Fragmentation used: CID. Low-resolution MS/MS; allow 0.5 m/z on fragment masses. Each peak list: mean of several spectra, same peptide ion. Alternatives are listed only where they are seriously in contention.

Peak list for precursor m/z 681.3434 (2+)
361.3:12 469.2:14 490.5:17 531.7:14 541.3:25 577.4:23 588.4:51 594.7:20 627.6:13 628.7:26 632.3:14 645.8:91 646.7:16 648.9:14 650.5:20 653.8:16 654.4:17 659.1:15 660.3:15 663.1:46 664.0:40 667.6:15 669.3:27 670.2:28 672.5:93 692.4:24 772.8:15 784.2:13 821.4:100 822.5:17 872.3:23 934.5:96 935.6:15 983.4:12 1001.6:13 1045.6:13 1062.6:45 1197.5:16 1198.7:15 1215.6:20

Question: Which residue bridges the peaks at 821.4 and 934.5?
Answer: It works out to 113.1, which fits leucine or isoleucine (L/I) (residue mass 113.1).

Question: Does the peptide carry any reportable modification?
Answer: Negative.

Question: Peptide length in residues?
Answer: It has 12 residues.

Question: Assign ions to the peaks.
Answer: 361.3 y3; 577.4 y5; 692.4 y6; 821.4 y7; 934.5 y8; 1062.6 y9; 531.7 y9 2+; 588.4 y10 2+; 541.3 b5; 872.3 b8; 1001.6 b9; 1215.6 b11; 983.4 b9-H2O; 1197.5 b11-H2O; 672.5 parent-H2O 2+; 822.5 y7 isotope; 935.6 y8 isotope

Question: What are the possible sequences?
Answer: DALQLEDSETIK (firm, 99%)

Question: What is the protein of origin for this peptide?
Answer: ATPase histone chaperone abo1 (abo1, O14114), residues 895 to 906.